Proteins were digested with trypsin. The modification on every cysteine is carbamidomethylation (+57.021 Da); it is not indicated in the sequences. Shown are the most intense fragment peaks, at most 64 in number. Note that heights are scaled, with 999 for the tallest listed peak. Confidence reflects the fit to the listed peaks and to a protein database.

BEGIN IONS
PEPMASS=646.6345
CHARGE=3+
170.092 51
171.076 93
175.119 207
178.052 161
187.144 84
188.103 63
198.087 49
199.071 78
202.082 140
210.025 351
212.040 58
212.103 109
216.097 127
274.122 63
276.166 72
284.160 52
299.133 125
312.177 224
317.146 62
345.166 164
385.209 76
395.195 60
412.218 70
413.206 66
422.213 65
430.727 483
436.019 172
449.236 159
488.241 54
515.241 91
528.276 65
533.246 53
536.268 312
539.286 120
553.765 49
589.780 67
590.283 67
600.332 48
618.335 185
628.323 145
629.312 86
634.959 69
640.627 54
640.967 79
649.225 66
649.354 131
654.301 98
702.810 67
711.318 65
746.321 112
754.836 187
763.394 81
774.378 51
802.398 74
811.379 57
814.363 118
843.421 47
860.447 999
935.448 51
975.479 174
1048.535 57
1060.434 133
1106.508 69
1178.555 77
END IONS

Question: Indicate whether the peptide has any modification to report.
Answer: No.

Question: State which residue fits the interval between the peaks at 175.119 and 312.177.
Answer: They sit 137.058 apart, and that matches histidine (H) (residue mass 137.059).

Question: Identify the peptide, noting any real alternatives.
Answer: QSTLSNSNMDPNLSHHR - firm, 99%

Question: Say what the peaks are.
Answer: 175.119 = y1 | 188.103 = a2 | 198.087 = b2-18 | 199.071 = b2-17 | 202.082 = int SN | 212.103 = int PN | 216.097 = b2 | 299.133 = b3-18 | 312.177 = y2 | 317.146 = b3 | 412.218 = b4-18 | 413.206 = b4-17 | 422.213 = y7-17^2 | 430.727 = y7^2 | 449.236 = y3 | 488.241 = y8^2 | 536.268 = y4 | 553.765 = y9^2 | 640.627 = parent-18^3 | 640.967 = parent-18^3+i | 649.354 = y5 | 654.301 = y11^2 | 702.810 = y12-17^2 | 711.318 = y12^2 | 746.321 = y13-17^2 | 754.836 = y13^2 | 763.394 = y6 | 811.379 = y14^2 | 814.363 = b8-18 | 843.421 = y7-17 | 860.447 = y7 | 975.479 = y8 | 1060.434 = b10-18 | 1106.508 = y9

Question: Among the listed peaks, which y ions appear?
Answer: y1, y2, y3, y4, y5, y6, y7, y8, y9, y11, y12, y13 and y14.

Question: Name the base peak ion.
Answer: The peak at m/z 860.447 belongs to y7, i.e. the last 7 residues (PNLSHHR), charge 1+.